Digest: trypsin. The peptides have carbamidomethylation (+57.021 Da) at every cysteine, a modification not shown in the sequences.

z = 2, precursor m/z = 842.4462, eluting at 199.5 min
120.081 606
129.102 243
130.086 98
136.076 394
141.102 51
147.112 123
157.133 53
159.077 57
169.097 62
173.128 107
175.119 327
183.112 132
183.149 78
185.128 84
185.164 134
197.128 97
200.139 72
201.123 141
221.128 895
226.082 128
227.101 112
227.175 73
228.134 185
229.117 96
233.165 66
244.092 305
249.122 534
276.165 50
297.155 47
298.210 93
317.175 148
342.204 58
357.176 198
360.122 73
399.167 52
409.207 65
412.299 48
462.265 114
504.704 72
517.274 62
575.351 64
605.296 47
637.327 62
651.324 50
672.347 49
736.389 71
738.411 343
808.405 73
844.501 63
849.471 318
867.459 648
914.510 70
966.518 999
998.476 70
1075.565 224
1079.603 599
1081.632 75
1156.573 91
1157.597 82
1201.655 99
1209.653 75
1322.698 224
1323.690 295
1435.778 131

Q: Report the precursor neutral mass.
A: It comes to 1682.878 Da, via (m/z − 1.00728) × 2.

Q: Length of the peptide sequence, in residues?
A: It contains 14 residues.

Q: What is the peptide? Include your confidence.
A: TFLNELVEYISVTR 90%

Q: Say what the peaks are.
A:
120.081  immonium F
136.076  immonium Y
173.128  int IS-28
175.119  y1
183.112  int IS-18
200.139  int LN-28
201.123  int IS
221.128  a2
226.082  int NE-18
228.134  int LN
229.117  int VE
244.092  int NE
249.122  b2
276.165  y2
342.204  int ELV
357.176  int LNE
462.265  y4
575.351  y5
605.296  b5
738.411  y6
867.459  y7
966.518  y8
1079.603  y9
1322.698  y11
1435.778  y12

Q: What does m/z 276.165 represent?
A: It is y2 at m/z 276.165: the last 2 residues (TR), charge 1+.

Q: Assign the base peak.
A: m/z 966.518: y8, the last 8 residues (VEYISVTR), charge 1+.

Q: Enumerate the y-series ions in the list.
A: y1, y2, y4, y5, y6, y7, y8, y9, y11 and y12.